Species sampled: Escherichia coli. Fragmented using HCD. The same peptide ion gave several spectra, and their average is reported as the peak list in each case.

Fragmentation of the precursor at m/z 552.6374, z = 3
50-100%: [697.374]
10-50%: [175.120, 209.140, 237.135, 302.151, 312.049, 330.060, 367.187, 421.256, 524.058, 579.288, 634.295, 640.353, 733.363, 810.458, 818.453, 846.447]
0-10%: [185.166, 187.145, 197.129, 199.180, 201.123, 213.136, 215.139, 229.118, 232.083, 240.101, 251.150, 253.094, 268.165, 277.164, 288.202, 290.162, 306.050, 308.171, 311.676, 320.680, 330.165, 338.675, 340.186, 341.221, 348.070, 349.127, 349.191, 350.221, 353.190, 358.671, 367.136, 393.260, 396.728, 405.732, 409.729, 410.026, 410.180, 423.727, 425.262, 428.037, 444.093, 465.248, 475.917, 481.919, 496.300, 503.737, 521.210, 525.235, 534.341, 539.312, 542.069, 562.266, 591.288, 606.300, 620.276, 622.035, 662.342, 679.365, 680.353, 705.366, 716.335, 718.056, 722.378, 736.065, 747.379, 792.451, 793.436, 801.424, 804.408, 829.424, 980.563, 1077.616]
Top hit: IVHDNPGLLGSGAHLR (99%)
Formula: C72H118N24O21
Calculated mass: 1654.8903 Da
Share of listed intensity explained: 70%
Organism: Escherichia coli
Order taken from the database: I1-V2
Fragment assignments: 175.120 y1, 185.166 a2, 209.140 internal VH-CO, 213.136 y3 2+, 237.135 internal VH, 251.150 internal HL, 253.094 internal HD, 268.165 internal PGL, 277.164 y5 2+, 288.202 y2, 311.676 y6-H2O 2+, 320.680 y6 2+, 330.165 b6-NH3 2+, 338.675 b6 2+, 340.186 y7-H2O 2+, 341.221 internal GLLG, 349.191 y7 2+, 350.221 b3, 358.671 b7-NH3 2+, 367.136 internal HDN, 367.187 b7 2+, 396.728 y8-H2O 2+, 405.732 y8 2+, 423.727 b8 2+, 425.262 y3, 465.248 b4, 481.919 y14 3+, 496.300 y4, 539.312 y11 2+, 562.266 b5-NH3, 579.288 b5, 640.353 y6, 679.365 y7-H2O, 680.353 y7-NH3, 697.374 y7, 705.366 a7, 716.335 b7-NH3, 722.378 y14 2+, 733.363 b7, 792.451 y8-H2O, 793.436 y8-NH3, 810.458 y8, 818.453 a8, 829.424 b8-NH3, 846.447 b8, 980.563 y10, 1077.616 y11